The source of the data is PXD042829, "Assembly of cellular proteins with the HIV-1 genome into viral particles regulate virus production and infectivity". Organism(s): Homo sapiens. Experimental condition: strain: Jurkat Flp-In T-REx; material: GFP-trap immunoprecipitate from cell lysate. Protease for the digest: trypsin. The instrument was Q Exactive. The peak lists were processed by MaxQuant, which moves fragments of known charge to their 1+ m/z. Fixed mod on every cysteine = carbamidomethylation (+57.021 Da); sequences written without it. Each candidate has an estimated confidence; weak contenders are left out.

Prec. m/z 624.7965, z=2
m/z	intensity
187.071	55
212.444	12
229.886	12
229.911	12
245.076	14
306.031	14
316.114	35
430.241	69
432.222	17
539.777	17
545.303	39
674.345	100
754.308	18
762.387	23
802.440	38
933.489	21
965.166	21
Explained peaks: 432.22 = y3, 545.30 = y4, 674.35 = y5, 802.44 = y6, 933.49 = y7, 187.07 = b2, 316.11 = b3, 245.08 = int DE
Best match: ADEMKEIQER
ID confidence: 0.99
Mods: none
Molecular formula: C50H85N15O20S
Monoisotopic mass: 1247.5816 Da
Precursor mass error: -2.5 ppm
Matched intensity: 62%
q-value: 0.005
Protein: Transcriptional regulator protein Pur-beta (PURB, Q96QR8)
Protein positions: 276-285